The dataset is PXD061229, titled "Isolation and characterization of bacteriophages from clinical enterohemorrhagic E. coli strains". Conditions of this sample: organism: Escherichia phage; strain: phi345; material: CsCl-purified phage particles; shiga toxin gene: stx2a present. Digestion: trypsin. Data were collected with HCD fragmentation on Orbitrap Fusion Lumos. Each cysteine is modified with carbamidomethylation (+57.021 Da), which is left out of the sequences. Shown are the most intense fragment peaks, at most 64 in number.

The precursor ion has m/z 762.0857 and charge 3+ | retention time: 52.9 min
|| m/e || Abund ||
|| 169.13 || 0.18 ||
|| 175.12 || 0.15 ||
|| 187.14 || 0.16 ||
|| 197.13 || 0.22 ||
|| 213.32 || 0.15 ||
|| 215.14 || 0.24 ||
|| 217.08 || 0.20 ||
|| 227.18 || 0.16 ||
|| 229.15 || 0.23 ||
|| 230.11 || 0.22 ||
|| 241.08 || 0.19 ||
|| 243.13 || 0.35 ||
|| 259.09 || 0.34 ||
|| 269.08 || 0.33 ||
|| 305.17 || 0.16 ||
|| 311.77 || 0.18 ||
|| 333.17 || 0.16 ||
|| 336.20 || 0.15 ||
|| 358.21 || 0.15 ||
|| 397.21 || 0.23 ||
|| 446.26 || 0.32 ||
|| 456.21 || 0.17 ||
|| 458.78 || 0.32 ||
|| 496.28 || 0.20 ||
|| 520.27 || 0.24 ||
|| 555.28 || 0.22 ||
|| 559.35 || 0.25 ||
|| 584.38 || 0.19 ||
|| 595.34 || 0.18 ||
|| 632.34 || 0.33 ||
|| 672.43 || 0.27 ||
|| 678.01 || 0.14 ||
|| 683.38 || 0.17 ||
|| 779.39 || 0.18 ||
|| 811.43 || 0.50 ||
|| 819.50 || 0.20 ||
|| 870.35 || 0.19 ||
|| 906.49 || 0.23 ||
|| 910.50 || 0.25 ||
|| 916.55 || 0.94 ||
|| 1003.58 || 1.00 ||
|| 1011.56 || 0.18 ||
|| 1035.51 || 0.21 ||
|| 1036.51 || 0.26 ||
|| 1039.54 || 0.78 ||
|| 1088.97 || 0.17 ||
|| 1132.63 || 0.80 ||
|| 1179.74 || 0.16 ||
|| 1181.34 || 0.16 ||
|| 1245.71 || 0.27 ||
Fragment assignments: 1003.58 (y9), 916.55 (y8), 1132.63 (y10), 1039.54 (b10), 811.43 (b8), 243.13 (int(EL)), 632.34 (b12-H2O^2+), 446.26 (y4), 458.78 (y8^2+), 672.43 (y6), 1245.71 (y11), 910.50 (b9), 559.35 (y5), 215.14 (int(EL-CO)), 520.27 (b10^2+), 397.21 (b8-H2O^2+), 555.28 (int(PETGAV)), 230.11 (int(TGA)), 819.50 (y7), 217.08 (int(ES)), 584.38 (int(PFILL)), 683.38 (b6), 456.21 (int(PETGA)), 227.18 (int(IL)), 333.17 (y3), 358.21 (int(PFI))
Sequences that fit: {"INKPETGAVELESPFILLADK": "99%"}
Modified residues: none; Molecular formula: C104H170N24O33; Calculated monoisotopic mass: 2283.2362 Da; Bonds covered: 12 of 20; Observed mass: 2283.235 Da; Termini: one end was not made by the enzyme; Order not fixed by the main ion series: I1-T6, G7-A8, A19-K21